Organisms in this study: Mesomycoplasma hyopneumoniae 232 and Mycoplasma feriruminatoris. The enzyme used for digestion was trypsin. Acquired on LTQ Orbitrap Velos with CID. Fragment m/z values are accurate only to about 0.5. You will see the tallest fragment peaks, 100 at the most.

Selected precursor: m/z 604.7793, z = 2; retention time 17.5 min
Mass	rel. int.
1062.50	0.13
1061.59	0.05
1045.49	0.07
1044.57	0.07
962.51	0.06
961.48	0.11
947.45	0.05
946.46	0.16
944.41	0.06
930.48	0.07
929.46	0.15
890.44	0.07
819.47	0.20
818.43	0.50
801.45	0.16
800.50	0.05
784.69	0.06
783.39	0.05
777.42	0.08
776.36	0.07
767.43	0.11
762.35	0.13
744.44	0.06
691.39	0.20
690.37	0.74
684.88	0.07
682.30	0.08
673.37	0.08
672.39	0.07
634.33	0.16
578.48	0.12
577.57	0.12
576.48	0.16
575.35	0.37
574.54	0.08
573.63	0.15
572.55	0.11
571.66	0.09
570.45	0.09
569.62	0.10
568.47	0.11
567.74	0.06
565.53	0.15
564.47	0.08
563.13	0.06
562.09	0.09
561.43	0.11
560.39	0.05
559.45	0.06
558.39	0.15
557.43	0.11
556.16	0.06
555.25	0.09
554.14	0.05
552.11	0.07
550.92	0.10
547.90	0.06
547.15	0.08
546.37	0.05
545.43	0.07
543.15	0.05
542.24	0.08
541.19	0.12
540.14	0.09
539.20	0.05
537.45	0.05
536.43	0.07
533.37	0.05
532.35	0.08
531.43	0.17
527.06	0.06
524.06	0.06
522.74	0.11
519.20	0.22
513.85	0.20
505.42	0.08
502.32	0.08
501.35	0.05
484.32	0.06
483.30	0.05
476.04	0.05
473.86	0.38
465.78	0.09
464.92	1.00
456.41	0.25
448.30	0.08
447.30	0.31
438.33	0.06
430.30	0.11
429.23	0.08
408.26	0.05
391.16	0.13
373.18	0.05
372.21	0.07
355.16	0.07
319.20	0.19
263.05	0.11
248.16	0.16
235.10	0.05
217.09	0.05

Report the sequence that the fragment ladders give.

Neutral mass 1207.544 Da (precursor m/z 604.7793, 2+).

Stepping through the y ions from the C-terminus, beginning from water plus a proton (19.018):
y2 248.16: +229.14 = a gap that may be D + N, or K/Q + T (this step gives no order)
y3 319.20: +71.04 = A
y4 447.30: +128.10 = K/Q
y5 575.35: +128.05 = K/Q
y6 690.37: +115.02 = D
y7 818.43: +128.06 = K/Q
y8 946.46: +128.03 = K/Q
y9 1061.59: +115.13 = D
MH+ exceeds the last y ion by 146.96, corresponding to F

b series, read from the N-terminus, beginning at a proton (1.007):
b2 263.05: +262.04 = a gap that may be D + F, or D + M(+15.99), or M + M, or V + Y (this step gives no order)
b3 391.16: +128.11 = K/Q
b4 519.20: +128.04 = K/Q
b5 634.33: +115.13 = D
b6 762.35: +128.02 = K/Q
b7 890.44: +128.09 = K/Q
b8 961.48: +71.04 = A
b9 1062.50: +101.02 = T
Spacing between the final b ion and MH+ minus water: 128.04 = K/Q

The peptide FDQQDQQATK is the match, with a theoretical mass of 1207.547 Da. Telling K from Q takes more than these masses.

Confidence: very strong
Assignments: 464.92 = y8-18^2; 690.37 = y6; 818.43 = y7; 473.86 = y8^2; 575.35 = y5; 447.30 = y4; 519.20 = b4; 691.39 = y6 13C; 819.47 = y7 13C; 319.20 = y3; 531.43 = y9^2; 248.16 = y2; 634.33 = b5; 576.48 = y5 13C; 946.46 = y8; 801.45 = y7-17; 929.46 = y8-17; 1062.50 = b9; 762.35 = b6; 391.16 = b3; 430.30 = y4-17; 263.05 = b2; 961.48 = b8; 448.30 = y4 13C; 673.37 = y6-17; 429.23 = y4-18; 502.32 = b4-17; 890.44 = b7; 930.48 = y8-17 13C; 672.39 = y6-18; 944.41 = b8-17; 962.51 = b8 13C; 947.45 = y8 13C; 235.10 = a2; 800.50 = y7-18; 1061.59 = y9